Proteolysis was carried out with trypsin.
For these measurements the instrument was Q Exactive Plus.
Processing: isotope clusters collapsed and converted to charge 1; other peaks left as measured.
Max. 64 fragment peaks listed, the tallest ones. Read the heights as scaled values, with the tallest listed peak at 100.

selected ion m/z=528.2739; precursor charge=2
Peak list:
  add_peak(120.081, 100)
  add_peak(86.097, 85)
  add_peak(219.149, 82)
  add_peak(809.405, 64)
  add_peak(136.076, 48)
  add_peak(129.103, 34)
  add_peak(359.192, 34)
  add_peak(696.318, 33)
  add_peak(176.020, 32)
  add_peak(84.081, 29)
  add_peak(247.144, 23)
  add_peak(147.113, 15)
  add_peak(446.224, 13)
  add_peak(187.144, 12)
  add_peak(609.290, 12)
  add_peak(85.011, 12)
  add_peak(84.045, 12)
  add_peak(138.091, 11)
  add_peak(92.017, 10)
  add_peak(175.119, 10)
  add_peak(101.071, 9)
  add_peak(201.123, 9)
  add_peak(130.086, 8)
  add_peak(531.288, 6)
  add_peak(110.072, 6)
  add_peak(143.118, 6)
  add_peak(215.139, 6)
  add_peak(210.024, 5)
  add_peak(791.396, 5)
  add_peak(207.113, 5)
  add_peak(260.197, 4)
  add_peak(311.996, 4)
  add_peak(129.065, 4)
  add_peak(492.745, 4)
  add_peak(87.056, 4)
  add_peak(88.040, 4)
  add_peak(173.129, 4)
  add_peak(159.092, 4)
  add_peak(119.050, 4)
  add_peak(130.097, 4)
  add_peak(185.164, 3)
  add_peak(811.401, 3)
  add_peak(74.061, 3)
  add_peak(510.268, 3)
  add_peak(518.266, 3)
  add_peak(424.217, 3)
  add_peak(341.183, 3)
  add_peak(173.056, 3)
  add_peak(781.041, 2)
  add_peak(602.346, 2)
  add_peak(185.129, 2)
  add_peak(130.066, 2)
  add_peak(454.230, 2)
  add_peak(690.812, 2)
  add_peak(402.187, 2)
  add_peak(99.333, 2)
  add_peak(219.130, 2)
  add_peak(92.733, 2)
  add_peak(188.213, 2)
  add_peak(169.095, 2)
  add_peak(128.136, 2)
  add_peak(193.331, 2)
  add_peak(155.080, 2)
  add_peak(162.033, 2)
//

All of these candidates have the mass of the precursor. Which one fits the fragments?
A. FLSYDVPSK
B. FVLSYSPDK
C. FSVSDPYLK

Choice B (FVLSYSPDK).

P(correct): 0.99
Peak labels: Imm-K-NH3 84.081, Imm-L/I 86.097, Imm-D 88.040, Imm-F 120.081, y(1)-H2O+ 129.103, y(1)-NH3+ 130.086, Imm-Y 136.076, y(1)+ 147.113, int(LS-CO) 173.129, int(LS) 201.123, a(2)+ 219.149, b(2)+ 247.144, y(3)-H2O+ 341.183, y(3)+ 359.192, y(4)+ 446.224, y(5)+ 609.290, y(6)+ 696.318, y(7)-H2O+ 791.396, y(7)+ 809.405